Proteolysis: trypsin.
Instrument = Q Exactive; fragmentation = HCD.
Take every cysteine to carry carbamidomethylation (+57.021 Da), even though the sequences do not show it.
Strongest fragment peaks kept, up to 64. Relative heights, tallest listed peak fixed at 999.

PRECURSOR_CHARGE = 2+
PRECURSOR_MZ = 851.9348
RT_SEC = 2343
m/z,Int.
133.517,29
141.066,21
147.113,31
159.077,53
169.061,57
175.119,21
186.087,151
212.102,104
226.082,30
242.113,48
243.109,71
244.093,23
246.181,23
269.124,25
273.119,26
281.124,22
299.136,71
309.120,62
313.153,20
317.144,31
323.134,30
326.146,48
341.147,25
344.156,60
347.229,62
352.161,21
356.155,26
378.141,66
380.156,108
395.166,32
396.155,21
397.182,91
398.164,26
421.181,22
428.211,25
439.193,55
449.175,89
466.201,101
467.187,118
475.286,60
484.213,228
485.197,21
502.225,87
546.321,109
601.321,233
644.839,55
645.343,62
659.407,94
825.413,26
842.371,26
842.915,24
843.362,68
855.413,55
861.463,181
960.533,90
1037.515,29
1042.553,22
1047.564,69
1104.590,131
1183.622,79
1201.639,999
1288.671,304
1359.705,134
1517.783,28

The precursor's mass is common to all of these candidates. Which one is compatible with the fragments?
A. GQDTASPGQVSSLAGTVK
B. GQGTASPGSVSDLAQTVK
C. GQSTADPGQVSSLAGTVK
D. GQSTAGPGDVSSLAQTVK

The answer is B.

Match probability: 0.99
Labelled peaks:
internal-GT-H2O: 141.066
y1: 147.113
internal-GT: 159.077
b2-NH3: 169.061
b2: 186.087
b3-NH3: 226.082
internal-SPG: 242.113
b3: 243.109
y2: 246.181
internal-GTAS: 317.144
b4-H2O: 326.146
b4: 344.156
y3: 347.229
b5-H2O: 397.182
b5-NH3: 398.164
internal-DLAQ: 428.211
y4: 475.286
b6-H2O: 484.213
b6-NH3: 485.197
b6: 502.225
y5: 546.321
y12++: 601.321
y13++: 644.839
y13++ isotope: 645.343
y6: 659.407
y8: 861.463
y9: 960.533
y10: 1047.564
y11: 1104.590
y12-H2O: 1183.622
y12: 1201.639
y13: 1288.671
y14: 1359.705
y16: 1517.783